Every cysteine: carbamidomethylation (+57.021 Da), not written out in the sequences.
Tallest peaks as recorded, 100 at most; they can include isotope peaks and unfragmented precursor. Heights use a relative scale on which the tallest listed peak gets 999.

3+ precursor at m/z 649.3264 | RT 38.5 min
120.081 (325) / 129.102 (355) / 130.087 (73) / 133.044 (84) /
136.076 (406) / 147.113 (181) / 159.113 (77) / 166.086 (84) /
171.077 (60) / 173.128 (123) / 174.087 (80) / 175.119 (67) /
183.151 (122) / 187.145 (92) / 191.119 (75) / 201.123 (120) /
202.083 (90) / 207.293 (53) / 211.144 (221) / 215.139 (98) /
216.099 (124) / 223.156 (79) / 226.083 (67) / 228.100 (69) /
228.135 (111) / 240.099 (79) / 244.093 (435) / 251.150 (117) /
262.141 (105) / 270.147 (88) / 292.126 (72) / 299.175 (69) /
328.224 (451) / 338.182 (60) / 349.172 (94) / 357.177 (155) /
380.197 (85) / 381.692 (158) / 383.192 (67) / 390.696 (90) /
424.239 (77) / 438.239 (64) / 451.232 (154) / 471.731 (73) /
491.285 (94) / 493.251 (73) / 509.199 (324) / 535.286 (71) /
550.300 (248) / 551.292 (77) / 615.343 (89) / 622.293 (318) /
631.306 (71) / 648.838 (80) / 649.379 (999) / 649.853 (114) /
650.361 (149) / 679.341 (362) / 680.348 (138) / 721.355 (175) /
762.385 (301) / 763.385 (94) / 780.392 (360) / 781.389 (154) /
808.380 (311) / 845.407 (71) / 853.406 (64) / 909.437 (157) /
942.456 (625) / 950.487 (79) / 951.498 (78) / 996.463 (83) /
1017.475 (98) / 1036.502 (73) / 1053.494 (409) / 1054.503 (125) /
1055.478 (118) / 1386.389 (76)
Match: HLEAVETLGSTSVICSDK (0.99)
Chemical formula: C81H136N22O31S | Calculated monoisotopic mass: 1944.9463 Da | Share of listed intensity explained: 45% | Cleavages seen: 16 of 17 | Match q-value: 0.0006
Peak assignments: {"129.102": "y1-H2O", "130.087": "y1-NH3", "133.044": "immonium C(cam)", "147.113": "y1", "166.086": "y3-H2O^2", "187.145": "int TL-CO", "215.139": "int TL", "223.156": "a2", "251.150": "b2", "262.141": "y2", "349.172": "y3", "380.197": "b3", "381.692": "b7-H2O^2", "390.696": "b7^2", "438.239": "b8-H2O^2", "451.232": "b4", "509.199": "y4", "550.300": "b5", "622.293": "y5", "679.341": "b6", "680.348": "b6 iso1", "721.355": "y6", "762.385": "b7-H2O", "763.385": "b7-H2O iso1", "780.392": "b7", "781.389": "b7 iso1", "808.380": "y7", "909.437": "y8", "950.487": "b9", "951.498": "b9 iso1", "996.463": "y9", "1053.494": "y10", "1054.503": "y10 iso1"}

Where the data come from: Recorded for this sample: organism: Turritopsis sp; material: cyst; treatment: mechanical injury. Protease: trypsin. The instrument in this experiment was LTQ Orbitrap; ions were fragmented by HCD.